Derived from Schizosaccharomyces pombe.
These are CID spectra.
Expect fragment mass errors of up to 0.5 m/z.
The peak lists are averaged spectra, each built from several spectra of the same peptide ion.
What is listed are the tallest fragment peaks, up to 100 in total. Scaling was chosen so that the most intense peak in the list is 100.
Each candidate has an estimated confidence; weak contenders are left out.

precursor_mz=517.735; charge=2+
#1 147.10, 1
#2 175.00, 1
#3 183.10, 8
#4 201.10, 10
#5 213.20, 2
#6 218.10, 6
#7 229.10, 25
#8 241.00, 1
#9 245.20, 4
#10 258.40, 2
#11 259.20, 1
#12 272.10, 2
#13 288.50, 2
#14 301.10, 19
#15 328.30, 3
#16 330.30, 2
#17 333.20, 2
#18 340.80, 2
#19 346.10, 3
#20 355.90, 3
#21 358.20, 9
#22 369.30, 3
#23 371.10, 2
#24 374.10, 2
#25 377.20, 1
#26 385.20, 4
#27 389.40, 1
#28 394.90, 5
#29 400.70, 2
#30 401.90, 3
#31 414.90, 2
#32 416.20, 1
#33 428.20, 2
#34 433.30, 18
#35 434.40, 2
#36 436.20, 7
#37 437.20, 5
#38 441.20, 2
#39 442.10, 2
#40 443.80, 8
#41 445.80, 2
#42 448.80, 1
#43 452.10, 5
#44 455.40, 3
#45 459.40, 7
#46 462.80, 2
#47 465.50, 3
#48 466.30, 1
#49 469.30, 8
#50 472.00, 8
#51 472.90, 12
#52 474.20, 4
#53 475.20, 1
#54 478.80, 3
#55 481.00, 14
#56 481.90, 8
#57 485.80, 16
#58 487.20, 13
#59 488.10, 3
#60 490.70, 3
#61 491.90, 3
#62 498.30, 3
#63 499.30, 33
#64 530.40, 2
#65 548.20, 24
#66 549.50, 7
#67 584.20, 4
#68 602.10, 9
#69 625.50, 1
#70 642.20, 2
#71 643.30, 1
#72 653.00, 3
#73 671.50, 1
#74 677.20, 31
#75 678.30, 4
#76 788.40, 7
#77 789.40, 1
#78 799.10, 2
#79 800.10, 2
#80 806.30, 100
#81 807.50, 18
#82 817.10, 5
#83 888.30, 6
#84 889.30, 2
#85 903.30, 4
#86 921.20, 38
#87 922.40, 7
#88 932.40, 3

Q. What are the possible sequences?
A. IDEEDSQAK
Probability: 99%

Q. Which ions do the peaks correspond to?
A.
806.30: y7
921.20: y8
677.20: y6
229.10: b2
548.20: y5
433.30: y4
487.20: b4
201.10: a2 or y2-NH3
358.20: b3
602.10: b5
469.30: b4-H2O
788.40: y7-H2O
218.10: y2
888.30: b8
678.30: y6 isotope
584.20: b5-H2O
903.30: y8-H2O
346.10: y3
488.10: b4 isotope
434.40: y4 isotope
889.30: b8 isotope
789.40: y7-H2O isotope

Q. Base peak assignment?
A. m/z 806.30, ion y7, the last 7 residues (EEDSQAK), charge 1+.

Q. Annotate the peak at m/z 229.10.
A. m/z 229.10 is b2: the first 2 residues (ID), charge 1+.

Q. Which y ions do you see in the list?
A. y2, y3, y4, y5, y6, y7 and y8.

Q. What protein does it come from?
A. Glucose-6-phosphate 1-dehydrogenase (zwf1, O00091), residues 70 to 78.